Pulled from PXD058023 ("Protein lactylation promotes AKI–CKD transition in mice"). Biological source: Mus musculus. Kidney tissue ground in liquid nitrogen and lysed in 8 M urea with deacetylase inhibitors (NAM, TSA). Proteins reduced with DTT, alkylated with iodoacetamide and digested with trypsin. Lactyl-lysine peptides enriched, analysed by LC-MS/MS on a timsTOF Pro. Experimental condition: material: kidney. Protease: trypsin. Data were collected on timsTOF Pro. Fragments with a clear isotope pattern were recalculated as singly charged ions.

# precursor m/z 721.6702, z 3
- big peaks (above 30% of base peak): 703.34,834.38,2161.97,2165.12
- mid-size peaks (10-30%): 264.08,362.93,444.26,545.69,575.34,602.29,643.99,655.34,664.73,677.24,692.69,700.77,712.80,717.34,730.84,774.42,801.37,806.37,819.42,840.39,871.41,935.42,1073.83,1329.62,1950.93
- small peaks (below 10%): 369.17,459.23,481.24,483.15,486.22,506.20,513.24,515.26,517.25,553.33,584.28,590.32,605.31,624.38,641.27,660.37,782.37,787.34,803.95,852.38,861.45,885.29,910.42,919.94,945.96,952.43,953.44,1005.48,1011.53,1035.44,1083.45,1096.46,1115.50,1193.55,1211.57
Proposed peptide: QQC[+57.0215]LQFFYK[+86.0368]MTGSPADR (confidence 40%); anything else (confidence 60%)
Observed mass: 2161.989 Da
Explained peaks: y(6)-H2O at 584.28, y(6) at 602.29, b(5)-NH3 at 641.27, y(7) at 703.34, b(10) 2+ at 730.84, b(6)-H2O at 787.34, b(12)-NH3 2+ at 801.37, y(8) at 834.38, b(7)-NH3 at 935.42, b(7) at 952.43, b(7) M+1 at 953.44, b(8) at 1115.50, y(10)-H2O at 1193.55, y(10) at 1211.57, b(9) at 1329.62